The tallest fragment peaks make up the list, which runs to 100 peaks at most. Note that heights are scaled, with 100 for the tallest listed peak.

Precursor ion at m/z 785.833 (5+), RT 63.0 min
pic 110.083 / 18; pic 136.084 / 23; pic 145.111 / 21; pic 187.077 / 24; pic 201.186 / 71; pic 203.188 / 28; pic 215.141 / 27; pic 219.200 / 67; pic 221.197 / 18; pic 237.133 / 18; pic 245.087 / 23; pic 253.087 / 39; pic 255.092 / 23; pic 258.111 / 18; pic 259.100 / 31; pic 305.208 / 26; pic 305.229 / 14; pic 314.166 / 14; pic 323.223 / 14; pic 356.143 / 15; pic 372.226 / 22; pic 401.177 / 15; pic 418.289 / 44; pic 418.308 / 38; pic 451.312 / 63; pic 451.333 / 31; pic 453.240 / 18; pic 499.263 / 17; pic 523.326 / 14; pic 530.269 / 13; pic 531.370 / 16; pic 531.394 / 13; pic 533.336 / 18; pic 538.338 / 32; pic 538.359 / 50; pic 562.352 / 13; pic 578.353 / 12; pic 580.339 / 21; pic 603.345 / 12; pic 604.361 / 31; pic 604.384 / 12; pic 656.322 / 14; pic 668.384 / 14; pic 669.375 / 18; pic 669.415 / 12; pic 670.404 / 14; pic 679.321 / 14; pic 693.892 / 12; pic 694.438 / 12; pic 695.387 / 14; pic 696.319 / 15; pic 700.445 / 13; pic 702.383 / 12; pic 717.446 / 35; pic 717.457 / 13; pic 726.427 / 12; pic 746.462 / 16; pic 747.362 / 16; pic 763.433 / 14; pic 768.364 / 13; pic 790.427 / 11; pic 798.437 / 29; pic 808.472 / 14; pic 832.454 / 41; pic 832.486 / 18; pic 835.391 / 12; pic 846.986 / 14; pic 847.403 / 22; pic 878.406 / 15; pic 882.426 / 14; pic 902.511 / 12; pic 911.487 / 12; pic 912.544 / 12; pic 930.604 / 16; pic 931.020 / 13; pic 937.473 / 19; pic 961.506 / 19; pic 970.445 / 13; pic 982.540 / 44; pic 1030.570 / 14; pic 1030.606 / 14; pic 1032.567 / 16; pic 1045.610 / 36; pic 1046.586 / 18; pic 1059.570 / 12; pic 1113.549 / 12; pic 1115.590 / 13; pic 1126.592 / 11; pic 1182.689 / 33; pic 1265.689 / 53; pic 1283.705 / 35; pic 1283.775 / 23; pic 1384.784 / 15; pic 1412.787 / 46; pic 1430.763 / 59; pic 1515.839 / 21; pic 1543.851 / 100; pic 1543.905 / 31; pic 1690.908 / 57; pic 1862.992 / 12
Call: (itraq8)-LIGGTLADHTFLFLGAGEAGTGIAELIALEMSK(itraq8), good
Share of listed intensity explained: 33%
Bond coverage: 18 of 32
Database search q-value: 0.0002
Ion assignments: 305.208 cleaved tag, 314.166 IAE internal, 418.289 b1, 451.312 y1, 499.263 HTFL internal, 531.370 b2, 538.359 y2, 669.375 y9^2, 746.462 b5, 763.433 b12-H2O^2, 798.437 y4, 902.511 b14^2, 930.604 b7, 931.020 b15^2, 982.540 y6, 1045.610 b8, 1059.570 b18^2, 1182.689 b9, 1265.689 b10-H2O, 1283.705 b10, 1412.787 b11-H2O, 1430.763 b11, 1543.905 b12, 1690.908 b13

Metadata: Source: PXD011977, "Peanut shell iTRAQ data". Species: Arachis hypogaea. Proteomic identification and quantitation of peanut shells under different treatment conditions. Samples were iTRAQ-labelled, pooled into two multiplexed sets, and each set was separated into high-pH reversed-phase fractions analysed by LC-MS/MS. The sample: run type: fraction series; material: shell; extract: high-pH reversed-phase peptide fraction; itraq channels: mixed treatment conditions. The proteins underwent trypsin digestion. Instrument = TripleTOF 5600.